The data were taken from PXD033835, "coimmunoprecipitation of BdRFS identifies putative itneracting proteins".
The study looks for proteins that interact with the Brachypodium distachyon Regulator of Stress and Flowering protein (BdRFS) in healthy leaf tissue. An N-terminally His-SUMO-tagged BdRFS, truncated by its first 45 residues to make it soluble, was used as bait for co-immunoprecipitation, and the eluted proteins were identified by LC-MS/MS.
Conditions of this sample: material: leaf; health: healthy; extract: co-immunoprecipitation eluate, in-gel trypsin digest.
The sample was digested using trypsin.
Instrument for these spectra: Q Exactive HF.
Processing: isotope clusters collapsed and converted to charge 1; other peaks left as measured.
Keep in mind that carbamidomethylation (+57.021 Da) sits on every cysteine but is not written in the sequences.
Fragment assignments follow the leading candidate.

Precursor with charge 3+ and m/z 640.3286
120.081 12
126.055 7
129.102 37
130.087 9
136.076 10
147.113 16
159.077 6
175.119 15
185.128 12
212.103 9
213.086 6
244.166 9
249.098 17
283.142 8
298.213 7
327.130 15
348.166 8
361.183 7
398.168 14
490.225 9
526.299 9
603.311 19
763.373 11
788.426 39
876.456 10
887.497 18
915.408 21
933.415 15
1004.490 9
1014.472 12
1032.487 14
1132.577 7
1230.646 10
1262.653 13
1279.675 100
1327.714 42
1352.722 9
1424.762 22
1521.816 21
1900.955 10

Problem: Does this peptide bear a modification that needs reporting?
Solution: No modification to report.

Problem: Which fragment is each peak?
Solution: 1327.714: y13, 788.426: y16-17(2+), 129.102: y1-18, 1424.762: y14, 1521.816: y15, 147.113: y1, 327.130: b3, 398.168: b4, 1230.646: y12, 244.166: y2, 130.087: y1-17, 526.299: y5, 283.142: internal-PNA, 213.086: b2

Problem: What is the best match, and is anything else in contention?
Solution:
#1 DPNAPPPPAPPARDPNAPK (confidence 99%)

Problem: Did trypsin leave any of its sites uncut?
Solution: The peptide has 1, after R13.

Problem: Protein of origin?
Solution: H15 domain-containing protein (LOC100846746, I1IPZ6), residues 99 to 117.

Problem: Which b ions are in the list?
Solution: b2, b3 and b4.